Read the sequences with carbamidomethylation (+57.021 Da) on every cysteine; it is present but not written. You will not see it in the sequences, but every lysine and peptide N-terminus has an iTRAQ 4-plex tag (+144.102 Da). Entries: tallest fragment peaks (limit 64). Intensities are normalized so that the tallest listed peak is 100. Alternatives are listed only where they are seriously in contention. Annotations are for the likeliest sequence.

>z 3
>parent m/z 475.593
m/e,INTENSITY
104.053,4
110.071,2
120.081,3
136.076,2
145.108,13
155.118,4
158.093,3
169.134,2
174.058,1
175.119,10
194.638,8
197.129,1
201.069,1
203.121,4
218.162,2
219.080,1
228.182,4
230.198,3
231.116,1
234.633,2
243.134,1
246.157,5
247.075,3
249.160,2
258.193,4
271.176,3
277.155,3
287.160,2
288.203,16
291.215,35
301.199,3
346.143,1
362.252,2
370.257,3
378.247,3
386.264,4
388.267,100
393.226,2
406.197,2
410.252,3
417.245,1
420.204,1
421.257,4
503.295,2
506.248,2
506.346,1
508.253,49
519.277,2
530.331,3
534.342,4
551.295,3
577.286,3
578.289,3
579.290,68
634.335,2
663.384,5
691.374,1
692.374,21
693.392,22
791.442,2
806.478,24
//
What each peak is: 388.267 y2 | 579.290 b4 | 508.253 b3 | 291.215 y1 | 692.374 b5 | 145.108 tag ion | 194.638 y2 2+ | 246.157 b1 | 104.053 immonium M | 203.121 int(VM-CO) | 120.081 immonium F | 551.295 a4 | 247.075 int(MD) | 370.257 y2-H2O | 791.442 b6 | 393.226 b2 | 218.162 a1 | 634.335 y4 | 503.295 y3 | 219.080 int(MD-CO) | 231.116 int(VM) | 346.143 int(VMD)
Sequence: TFDAIVMDPK
Estimated probability: 99%
Modifications: only the fixed ones; Cleavages seen: 9 of 9; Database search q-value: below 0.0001

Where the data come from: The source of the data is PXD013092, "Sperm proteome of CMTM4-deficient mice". The biological source of the sample is Mus musculus. Sample details: material: sperm; itraq mix: Cmtm4 knockout and wild type. The protease used was trypsin. Acquisition was done on Q Exactive.